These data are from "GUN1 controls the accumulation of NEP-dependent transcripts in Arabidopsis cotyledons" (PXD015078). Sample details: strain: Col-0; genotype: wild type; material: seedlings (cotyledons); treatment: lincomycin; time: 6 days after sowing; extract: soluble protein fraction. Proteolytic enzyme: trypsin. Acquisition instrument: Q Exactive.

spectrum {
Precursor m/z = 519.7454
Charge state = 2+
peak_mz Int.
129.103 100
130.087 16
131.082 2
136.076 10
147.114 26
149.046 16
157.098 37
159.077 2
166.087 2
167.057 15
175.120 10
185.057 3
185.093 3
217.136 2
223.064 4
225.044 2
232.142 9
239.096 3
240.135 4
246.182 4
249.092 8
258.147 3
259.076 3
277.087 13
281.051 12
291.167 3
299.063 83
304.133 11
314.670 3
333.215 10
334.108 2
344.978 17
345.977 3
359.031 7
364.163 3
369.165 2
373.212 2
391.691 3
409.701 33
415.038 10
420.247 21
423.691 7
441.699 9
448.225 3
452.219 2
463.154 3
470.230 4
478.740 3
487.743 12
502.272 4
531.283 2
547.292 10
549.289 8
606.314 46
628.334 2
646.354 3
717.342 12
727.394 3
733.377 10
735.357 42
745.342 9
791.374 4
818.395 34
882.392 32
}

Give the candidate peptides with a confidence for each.
GVM(+15.99)EGESSVK (confidence 99%)

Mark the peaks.
147.114: y1
246.182: y2
333.215: y3
420.247: y4
549.289: y5
606.314: y6
735.357: y7
882.392: y8
441.699: y8^2
157.098: b2
304.133: b3
130.087: y1-NH3
531.283: y5-H2O
717.342: y7-H2O
818.395: y8-CH4SO
409.701: y8-CH4SO^2
240.135: b3-CH4SO
129.103: a2
487.743: parent-CH4SO^2
249.092: int(M(+15.99)E-CO)
259.076: int(M(+15.99)E-H2O)
277.087: int(M(+15.99)E)
334.108: int(M(+15.99)EG)
463.154: int(M(+15.99)EGE)

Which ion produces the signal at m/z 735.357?
The identity of the m/z 735.357 peak is y7: the last 7 residues (EGESSVK), charge 1+.

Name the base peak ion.
mz=129.103; ion=a2; description=the first 2 residues (GV), charge 1+, minus CO

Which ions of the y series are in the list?
y1, y2, y3, y4, y5, y6, y7 and y8.

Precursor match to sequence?
Since the calculated m/z is 519.7422, the error works out to +6.1 ppm.